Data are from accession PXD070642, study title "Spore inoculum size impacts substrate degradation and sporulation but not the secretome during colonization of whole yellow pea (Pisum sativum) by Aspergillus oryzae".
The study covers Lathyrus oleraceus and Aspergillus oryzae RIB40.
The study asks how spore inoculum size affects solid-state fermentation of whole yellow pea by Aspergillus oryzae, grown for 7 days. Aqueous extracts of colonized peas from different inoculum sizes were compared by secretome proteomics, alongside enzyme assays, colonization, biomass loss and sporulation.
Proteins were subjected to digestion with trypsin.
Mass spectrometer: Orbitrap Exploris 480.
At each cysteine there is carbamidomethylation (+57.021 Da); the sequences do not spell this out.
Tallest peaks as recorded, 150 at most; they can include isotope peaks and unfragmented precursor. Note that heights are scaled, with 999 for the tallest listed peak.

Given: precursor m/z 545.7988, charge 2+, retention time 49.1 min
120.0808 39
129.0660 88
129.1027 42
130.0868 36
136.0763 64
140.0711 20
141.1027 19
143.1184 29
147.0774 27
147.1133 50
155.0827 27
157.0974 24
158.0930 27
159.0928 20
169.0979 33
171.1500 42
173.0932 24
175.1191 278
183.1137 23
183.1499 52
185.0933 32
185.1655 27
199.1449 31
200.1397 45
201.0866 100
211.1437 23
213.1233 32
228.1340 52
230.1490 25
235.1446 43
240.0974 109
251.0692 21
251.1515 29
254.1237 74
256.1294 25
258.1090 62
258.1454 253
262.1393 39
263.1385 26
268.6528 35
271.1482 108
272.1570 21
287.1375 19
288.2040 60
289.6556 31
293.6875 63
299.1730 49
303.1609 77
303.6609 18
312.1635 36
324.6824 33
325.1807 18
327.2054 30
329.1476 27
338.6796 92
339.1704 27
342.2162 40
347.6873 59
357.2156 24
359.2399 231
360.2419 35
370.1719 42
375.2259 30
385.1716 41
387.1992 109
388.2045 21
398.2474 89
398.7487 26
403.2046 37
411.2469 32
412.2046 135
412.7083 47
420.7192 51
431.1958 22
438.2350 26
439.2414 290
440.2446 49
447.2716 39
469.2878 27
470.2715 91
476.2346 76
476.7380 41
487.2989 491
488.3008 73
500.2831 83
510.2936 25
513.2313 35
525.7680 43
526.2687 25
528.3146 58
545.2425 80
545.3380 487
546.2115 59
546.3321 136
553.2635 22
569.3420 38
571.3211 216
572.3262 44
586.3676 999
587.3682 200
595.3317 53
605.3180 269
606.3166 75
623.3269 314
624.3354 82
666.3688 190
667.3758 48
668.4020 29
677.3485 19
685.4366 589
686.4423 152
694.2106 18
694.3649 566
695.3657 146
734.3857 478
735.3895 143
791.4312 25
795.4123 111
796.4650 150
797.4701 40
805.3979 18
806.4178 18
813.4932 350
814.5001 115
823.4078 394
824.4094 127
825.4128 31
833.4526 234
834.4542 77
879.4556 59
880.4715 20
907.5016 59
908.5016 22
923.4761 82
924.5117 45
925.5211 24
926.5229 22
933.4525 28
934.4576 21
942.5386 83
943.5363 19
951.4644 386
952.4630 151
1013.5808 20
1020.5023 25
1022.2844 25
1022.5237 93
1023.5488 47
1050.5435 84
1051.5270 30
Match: SGIVYALPDR (99%)
Calculated mass: 1089.5819 Da
Mass error: +1.1 ppm
From protein: DNA, SC005 (AO090005001347, Q2UQ90)
Location: 116-125
Taxon: Aspergillus oryzae
Termini: one end was not made by the enzyme
Residues whose order the peaks leave open: S1-I3, P8-D9
What each peak is:
136.0763: Y immonium
158.0930: y_1-NH3
175.1191: y_1
230.1490: a_3
258.1454: b_3
357.2156: b_4
370.1719: y_3-NH3
387.1992: y_3
388.2045: y_3 iso1
500.2831: y_4
571.3211: y_5
572.3262: y_5 iso1
734.3857: y_6
735.3895: y_6 iso1
833.4526: y_7
834.4542: y_7 iso1